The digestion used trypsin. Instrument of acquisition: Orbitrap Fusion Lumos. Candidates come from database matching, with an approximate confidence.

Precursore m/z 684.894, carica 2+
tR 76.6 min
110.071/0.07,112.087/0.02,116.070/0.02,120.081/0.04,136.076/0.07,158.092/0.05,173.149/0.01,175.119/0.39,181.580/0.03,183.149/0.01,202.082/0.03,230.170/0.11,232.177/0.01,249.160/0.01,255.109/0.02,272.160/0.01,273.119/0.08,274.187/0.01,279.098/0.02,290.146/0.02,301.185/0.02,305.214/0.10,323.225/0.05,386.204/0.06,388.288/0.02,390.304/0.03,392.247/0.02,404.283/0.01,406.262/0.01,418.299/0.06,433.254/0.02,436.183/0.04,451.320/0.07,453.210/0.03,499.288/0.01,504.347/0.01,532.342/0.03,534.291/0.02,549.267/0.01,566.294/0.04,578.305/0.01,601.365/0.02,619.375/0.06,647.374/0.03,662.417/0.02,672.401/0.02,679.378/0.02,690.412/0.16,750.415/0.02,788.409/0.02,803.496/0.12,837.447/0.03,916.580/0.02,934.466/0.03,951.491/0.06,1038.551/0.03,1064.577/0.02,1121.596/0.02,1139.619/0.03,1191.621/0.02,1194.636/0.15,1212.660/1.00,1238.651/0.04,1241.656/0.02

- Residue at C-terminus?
  Arginine (R).

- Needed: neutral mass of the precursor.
  From (m/z − 1.00728) × 2 we get 1367.773 Da.

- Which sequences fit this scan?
  [TMTpro]-LNSAIIYDR
Confidence: 99%

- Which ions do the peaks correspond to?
  175.119 y1
690.412 b4
803.496 b5
305.214 cleaved tag
273.119 y2-17
136.076 immonium Y
951.491 y8
418.299 b1
386.204 int NSAI
619.375 b3
158.092 y1-17
436.183 y3-17
566.294 y4
453.210 y3
390.304 a1
532.342 b2
934.466 y8-17
837.447 y7
750.415 y6
290.146 y2
916.580 b6
662.417 a4
679.378 y5
112.087 immonium R-17
601.365 b3-18
672.401 b4-18
272.160 int SAI
549.267 y4-17
504.347 a2

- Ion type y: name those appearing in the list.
  y1, y2, y3, y4, y5, y6, y7 and y8.